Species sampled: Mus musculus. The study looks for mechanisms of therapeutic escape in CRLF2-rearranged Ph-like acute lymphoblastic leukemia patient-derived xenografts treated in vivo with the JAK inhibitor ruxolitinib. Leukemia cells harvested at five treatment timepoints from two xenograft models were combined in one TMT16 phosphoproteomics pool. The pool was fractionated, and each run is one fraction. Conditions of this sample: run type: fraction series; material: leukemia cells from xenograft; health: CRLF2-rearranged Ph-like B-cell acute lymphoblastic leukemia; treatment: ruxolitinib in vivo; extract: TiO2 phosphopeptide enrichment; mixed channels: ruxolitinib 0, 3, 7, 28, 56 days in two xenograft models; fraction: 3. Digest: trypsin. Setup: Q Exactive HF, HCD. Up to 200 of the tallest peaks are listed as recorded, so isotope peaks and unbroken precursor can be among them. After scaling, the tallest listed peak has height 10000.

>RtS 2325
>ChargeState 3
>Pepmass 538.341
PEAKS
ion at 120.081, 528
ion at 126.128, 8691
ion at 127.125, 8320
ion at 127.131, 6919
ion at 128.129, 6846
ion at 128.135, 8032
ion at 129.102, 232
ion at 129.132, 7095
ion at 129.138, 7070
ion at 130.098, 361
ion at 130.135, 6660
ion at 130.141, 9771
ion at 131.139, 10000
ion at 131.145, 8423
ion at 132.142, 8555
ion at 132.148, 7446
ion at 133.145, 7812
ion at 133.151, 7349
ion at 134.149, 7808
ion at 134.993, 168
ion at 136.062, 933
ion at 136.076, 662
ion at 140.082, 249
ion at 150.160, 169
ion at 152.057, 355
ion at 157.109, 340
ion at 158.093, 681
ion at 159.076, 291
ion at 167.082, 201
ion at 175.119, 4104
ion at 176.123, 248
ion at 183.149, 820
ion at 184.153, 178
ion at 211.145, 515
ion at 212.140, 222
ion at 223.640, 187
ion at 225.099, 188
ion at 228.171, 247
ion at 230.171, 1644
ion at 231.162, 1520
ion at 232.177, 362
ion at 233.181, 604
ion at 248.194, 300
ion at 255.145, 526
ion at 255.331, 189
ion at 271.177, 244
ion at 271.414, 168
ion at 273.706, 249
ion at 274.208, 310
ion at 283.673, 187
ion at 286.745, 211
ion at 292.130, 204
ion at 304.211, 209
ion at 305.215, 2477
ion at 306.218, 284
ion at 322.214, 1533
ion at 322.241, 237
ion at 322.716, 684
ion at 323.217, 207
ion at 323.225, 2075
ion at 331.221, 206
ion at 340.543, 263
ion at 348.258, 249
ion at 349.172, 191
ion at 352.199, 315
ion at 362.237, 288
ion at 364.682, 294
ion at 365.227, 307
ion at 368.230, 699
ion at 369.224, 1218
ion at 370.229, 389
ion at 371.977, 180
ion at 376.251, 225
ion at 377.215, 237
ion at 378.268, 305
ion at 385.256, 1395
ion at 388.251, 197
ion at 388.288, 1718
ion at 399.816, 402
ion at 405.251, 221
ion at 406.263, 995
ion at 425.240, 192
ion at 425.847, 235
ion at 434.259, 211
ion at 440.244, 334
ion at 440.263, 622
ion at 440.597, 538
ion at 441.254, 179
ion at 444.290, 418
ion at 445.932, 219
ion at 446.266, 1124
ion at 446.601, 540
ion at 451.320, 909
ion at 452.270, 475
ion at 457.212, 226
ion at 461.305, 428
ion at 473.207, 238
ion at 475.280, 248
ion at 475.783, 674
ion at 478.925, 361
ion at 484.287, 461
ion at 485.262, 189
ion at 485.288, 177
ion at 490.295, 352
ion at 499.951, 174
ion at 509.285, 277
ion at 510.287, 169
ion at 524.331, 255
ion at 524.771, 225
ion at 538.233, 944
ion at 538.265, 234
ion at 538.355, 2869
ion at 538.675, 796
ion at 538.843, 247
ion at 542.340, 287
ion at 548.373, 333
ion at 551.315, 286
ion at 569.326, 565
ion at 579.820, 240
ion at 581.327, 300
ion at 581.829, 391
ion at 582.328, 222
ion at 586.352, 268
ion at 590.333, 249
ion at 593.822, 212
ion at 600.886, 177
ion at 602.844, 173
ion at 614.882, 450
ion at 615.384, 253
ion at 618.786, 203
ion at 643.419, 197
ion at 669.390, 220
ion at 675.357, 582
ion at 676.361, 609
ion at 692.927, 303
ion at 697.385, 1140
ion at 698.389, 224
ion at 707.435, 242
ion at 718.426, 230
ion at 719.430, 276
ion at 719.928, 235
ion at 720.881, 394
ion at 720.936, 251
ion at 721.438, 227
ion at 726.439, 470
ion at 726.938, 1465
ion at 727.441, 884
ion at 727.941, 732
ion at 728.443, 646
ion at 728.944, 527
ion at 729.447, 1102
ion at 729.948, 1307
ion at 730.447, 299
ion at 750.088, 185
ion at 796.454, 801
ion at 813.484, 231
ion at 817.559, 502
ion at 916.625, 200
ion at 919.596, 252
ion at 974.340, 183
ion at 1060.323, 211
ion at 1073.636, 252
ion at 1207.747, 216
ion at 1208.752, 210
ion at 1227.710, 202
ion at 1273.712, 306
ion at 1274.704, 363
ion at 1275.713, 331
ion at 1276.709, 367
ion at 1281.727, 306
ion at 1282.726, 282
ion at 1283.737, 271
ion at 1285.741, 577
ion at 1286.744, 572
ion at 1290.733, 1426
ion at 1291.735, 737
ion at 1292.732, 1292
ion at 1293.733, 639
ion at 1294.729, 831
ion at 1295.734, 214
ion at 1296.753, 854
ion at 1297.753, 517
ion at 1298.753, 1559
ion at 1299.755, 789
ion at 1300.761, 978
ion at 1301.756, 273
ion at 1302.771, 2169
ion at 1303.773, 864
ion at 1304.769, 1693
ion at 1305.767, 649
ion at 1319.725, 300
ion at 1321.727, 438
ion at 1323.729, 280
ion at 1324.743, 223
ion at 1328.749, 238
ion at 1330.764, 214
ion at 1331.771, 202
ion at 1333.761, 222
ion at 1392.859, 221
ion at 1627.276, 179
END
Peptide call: (tmtpro)-TYQVK(tmtpro)PIR - near certain
PTMs: a TMTpro tag on the N-terminus and a TMTpro tag on K5 | Molecular formula: C62[13C]14H127N15[15N]4O18 | Matched intensity: 65% | Backbone bonds with an ion: 6 of 7 | From protein: Methionine aminopeptidase 2 (Metap2, O08663) | Taxon: Mus musculus | Order not shown by the fragments: P6-I7
Annotation:
mz,ion
126.13,reporter
127.13,reporter
127.13,reporter
128.13,reporter
128.14,reporter
129.13,reporter
129.14,reporter
130.14,reporter
130.14,reporter
131.14,reporter
131.15,reporter
132.14,reporter
132.15,reporter
133.15,reporter
133.15,reporter
134.15,reporter
136.08,immonium Y
157.11,y1-18
158.09,y1-17
175.12,y1
176.12,y1 M+1
271.18,y2-17
305.22,intact tag
306.22,intact tag M+1
368.23,y3-17
378.27,a1
385.26,y3
406.26,b1
551.32,b2-18
569.33,b2
614.88,b5^2
615.38,b5^2 M+1
669.39,a3
697.39,b3
698.39,b3 M+1
796.45,b4
817.56,y4
916.63,y5
1207.75,y7
1208.75,y7 M+1